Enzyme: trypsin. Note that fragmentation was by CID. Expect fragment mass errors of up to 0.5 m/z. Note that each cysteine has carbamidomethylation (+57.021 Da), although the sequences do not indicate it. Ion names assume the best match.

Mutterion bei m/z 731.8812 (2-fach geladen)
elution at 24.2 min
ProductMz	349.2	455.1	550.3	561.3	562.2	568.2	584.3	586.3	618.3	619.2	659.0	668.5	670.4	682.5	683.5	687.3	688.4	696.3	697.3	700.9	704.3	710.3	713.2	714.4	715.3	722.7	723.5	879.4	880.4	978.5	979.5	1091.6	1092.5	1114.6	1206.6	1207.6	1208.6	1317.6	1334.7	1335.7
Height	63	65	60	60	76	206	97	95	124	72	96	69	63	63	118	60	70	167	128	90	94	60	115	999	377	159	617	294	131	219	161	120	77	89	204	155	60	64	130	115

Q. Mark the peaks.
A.
y3 +TTK: 349.2
y5 +PD: 561.3
y6 +G: 618.3
y8 +FN: 879.4
y9 +V: 978.5
y10 +I: 1091.6
y11 +D: 1206.6
y12 +Q: 1334.7
b5: 584.3
b10: 1114.6
y12-NH3: 1317.6
b12++ or y12-H2O++: 659.0
b6-NH3 or y7-H2O: 714.4
prec-H2O++: 722.7
y8 isotope: 880.4
y9 isotope: 979.5
y10 isotope: 1092.5
y11 isotope: 1207.6
y12 isotope: 1335.7

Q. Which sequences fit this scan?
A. KQDIVFNGPDTTK
Match probability: 99%

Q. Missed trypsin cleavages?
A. Yes: after K1 (1 in all).